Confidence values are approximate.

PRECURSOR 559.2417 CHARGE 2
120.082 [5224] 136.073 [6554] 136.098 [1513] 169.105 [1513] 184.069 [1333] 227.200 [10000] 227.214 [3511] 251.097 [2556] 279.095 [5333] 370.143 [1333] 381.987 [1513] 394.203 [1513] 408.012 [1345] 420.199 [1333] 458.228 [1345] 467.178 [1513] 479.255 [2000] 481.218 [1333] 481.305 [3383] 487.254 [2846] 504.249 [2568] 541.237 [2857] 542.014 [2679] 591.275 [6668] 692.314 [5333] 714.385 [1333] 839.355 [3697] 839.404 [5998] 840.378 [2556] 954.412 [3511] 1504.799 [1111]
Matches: {"YDFTSVDDR": 0.99}
Bonds covered: 5 of 8; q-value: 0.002; Precursor neutral mass: 1116.469 Da; Residues the ladder does not order: V6-R9
Ions assigned: y5 (591.275), Y immonium (136.073), y7 (839.404), b2 (279.095), y6 (692.314), F immonium (120.082), y8 (954.412), y4 (504.249), y7^2+ (420.199)

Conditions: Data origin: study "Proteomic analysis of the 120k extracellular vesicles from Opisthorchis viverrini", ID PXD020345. Source organism: Opisthorchis viverrini. Experimental condition: material: 120k extracellular vesicles from adult worm excretory/secretory products; medium: RPMI 1640 with 1% glucose; fraction: gel slice 2. The digesting enzyme was trypsin. Measured on TripleTOF 6600.